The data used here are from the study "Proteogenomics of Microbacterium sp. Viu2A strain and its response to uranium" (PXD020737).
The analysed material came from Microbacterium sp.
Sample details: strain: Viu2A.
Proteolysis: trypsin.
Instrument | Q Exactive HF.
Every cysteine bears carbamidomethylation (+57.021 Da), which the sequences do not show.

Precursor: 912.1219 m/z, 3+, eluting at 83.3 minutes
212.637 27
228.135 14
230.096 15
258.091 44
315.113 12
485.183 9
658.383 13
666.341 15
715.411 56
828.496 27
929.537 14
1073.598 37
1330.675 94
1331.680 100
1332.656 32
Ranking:
1. AGVATQEFVSNNSVPCGSTIGPITATR | 0.90
Chemical formula: C115H188N34O41S; Monoisotopic mass: 2733.3392 Da; Precursor mass error: +1.7 ppm; Explained intensity: 81%; Backbone bonds with an ion: 6 of 26; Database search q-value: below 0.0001; Observed mass: 2733.344 Da
Labelled peaks: y13+ isotope (1331.680) | y13+ (1330.675) | y7+ (715.411) | internal PC (258.091) | y11+ (1073.598) | y8+ (828.496) | internal PC-CO (230.096) | b3+ (228.135) | y9+ (929.537) | internal PCG (315.113)